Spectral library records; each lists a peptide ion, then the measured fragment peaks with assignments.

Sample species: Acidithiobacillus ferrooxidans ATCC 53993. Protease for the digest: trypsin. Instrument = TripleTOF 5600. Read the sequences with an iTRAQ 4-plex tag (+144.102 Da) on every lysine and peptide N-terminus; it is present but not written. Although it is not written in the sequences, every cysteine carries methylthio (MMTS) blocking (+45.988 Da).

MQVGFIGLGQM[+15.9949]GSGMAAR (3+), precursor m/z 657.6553
110.072 26
120.081 22 imm F
136.076 30
143.110 16
145.109 26 whole tag
175.118 26 y1
229.129 13 y2-NH3
230.142 15
246.155 13 y2
276.142 17
291.215 19
292.141 21
317.191 13 y3
341.188 14
376.213 19 a2
404.204 59 b2
454.285 14
455.268 13
458.231 15
460.237 20
501.283 14
503.268 34 b3
505.257 12 y5
512.282 15
519.273 13
530.273 18
544.275 15
559.344 16
560.298 100 b4
574.309 29
576.301 28
584.270 14
588.282 14
592.279 23 y6
601.305 60
621.318 13
626.359 13
631.332 33
644.327 15
649.298 61 y7
659.338 23
665.293 26
668.341 13
679.367 49 a5
687.391 13
695.370 14
705.346 13
707.361 79 b5
714.404 31
715.362 12
723.357 38
732.345 51 y8-CH4SO
745.426 16
780.333 22
796.350 22 y8
820.446 26 b6
860.417 19
877.467 48 b7
893.459 38
900.410 16
917.420 33 y10-CH4SO
965.435 20
1087.531 22 y12-CH4SO
1170.589 15
Estimated probability: 98%

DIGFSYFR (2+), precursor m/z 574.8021
110.074 21
120.085 38
136.077 35 imm Y
145.113 36
175.120 27 y1
188.154 26
216.150 14
228.173 13
246.185 12
260.137 69 b1
286.147 13
287.189 15
291.219 70
292.128 13 internal-GFS
305.169 26
327.150 16
328.179 15
330.188 18
345.186 16
362.256 22
369.204 14
386.229 14
404.263 29
428.250 15
430.241 36 b3
452.230 19
459.228 15
468.223 15 y3-NH3
475.302 24
477.249 18
480.251 15
499.307 15
500.286 29
502.290 14
530.328 12
537.267 14
547.305 13
549.301 36
557.341 24
560.337 15
577.310 20 b4
582.334 12
590.316 29
592.246 35
603.283 13
638.369 13
646.317 26
658.386 14
664.338 35 b5
675.365 12
705.340 12
719.347 18 y5
727.410 15
733.383 16
759.362 18
776.361 52 y6
790.428 14
834.375 14
856.496 13
889.450 77 y7
903.507 12
986.471 19
1004.478 100
1148.582 70 prec
Estimated probability: 90%

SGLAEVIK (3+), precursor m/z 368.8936
101.090 7
102.057 8 imm E
110.072 12
112.087 27
120.082 14
145.111 13 whole tag
158.094 16
172.106 6
175.120 19
185.166 6
187.108 17
188.153 28
215.112 16
217.134 26
232.142 34 b1
245.131 14
246.195 10
253.164 25
258.167 6
259.168 7
260.139 100
287.172 6
289.167 24 b2
291.216 75 y1
301.200 9
302.151 8
331.212 25
358.226 6
359.207 74
362.181 23
373.238 8
374.253 48 a3
379.207 44
388.236 8
389.209 8
402.249 56 b3
404.297 39 y2
415.245 8
416.234 11
432.266 7
444.292 8
445.293 8 a4
456.298 7
458.249 9
459.237 29
472.289 13
473.280 36 b4
476.258 98
484.287 8
503.368 9 y3
555.302 10
574.326 7
585.376 7
598.303 9
602.326 22 b5
611.362 11
615.327 17
637.357 8
685.411 8
700.393 8
728.416 22
803.450 11
844.515 21
959.526 24
Estimated probability: 99%

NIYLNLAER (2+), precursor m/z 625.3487
136.076 10 imm Y
145.109 19 whole tag
175.124 21
200.145 7
228.139 20
231.156 11 a1
249.159 7
259.151 41 b1
274.174 15
287.139 9 y2-NH3
291.221 11
341.193 8
345.209 7
372.239 23 b2
375.191 8
391.199 17 internal-YLN
421.231 7
429.284 8
459.258 10
471.256 11 y4-NH3
474.199 7
477.206 8
489.234 14
494.258 7
502.272 7
504.274 11
507.316 14
509.240 8
529.281 10
534.310 9
535.301 19 b3
559.311 7
573.304 9
575.309 7
585.297 16 y5-NH3
590.294 11
602.314 28 y5
611.367 7
616.340 7 prec-H2O^2
618.341 8
634.319 8
648.372 15 b4
669.360 7
671.360 9
689.392 10
705.364 8
715.415 24 y6
731.386 8
755.415 7
762.429 21 b5
786.410 10
788.442 13
804.429 7
816.419 8
828.442 7
844.432 10
878.475 38 y7
991.565 34 y8
1088.581 13
1105.604 100
1117.550 11
1119.550 7
1201.621 7
1249.691 54
Estimated probability: 99%

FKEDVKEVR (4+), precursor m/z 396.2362
101.083 17
102.089 12
110.076 22
120.080 24 imm F
129.103 20
140.999 18
145.109 40 whole tag
158.026 27
158.092 17 y1-NH3
163.119 16
175.119 38 y1
183.131 16
214.092 37
228.183 28
257.160 23 y2-NH3
269.153 17
274.187 73 y2
288.031 37
291.220 32
292.192 23
301.200 100
332.030 40
350.125 16
363.204 22
369.188 17
385.228 15
402.251 18
403.244 26
404.291 14
416.234 16
430.253 12
434.230 12
435.243 13
454.254 13 b5^2
501.304 18
507.216 12
517.272 20
531.321 13
539.044 16
545.298 19
573.841 20
599.318 15
616.376 18
617.348 21
630.394 45
664.342 72
735.373 14
745.401 14
774.475 42
785.335 14
801.380 12
808.451 54 b4
874.488 12
889.516 12 y6
891.539 19
992.539 13
1035.567 28
1083.639 15
1149.610 35
1164.671 30
1279.703 20
1293.712 34
1437.829 35
1581.904 58
Estimated probability: 99%